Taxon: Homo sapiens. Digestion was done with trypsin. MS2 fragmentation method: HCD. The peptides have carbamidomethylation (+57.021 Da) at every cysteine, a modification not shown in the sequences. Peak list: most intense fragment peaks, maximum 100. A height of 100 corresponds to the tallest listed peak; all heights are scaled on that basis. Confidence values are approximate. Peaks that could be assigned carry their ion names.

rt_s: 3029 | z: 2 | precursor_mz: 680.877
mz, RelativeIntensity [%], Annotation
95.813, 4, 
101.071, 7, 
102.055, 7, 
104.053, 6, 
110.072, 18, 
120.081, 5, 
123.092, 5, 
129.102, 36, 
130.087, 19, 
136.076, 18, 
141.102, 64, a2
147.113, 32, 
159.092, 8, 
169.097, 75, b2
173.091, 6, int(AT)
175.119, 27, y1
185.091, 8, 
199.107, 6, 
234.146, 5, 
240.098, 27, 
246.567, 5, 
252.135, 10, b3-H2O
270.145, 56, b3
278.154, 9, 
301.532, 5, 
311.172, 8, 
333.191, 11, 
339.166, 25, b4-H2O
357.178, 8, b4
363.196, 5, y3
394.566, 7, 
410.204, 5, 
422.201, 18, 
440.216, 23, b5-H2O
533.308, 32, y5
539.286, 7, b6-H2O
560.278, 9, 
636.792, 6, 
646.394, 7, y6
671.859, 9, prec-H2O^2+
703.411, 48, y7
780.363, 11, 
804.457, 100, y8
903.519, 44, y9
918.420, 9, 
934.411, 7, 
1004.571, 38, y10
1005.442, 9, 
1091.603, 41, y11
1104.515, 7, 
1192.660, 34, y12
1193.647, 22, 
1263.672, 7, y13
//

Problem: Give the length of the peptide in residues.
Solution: 14 residues long.

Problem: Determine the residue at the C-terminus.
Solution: Residue: arginine (R).

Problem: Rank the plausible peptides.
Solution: PATSTVTGLGLSTR (firm)

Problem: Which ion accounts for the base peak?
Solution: m/z 804.457 corresponds to y8, i.e. the last 8 residues (TGLGLSTR), charge 1+.

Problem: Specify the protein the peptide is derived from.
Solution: Zinc finger protein 362 (ZNF362, Q5T0B9), residues 110 to 123.

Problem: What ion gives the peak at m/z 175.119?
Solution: Assignment for m/z 175.119: y1, i.e. the last residue (R), charge 1+.

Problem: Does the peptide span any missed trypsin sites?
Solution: No, none.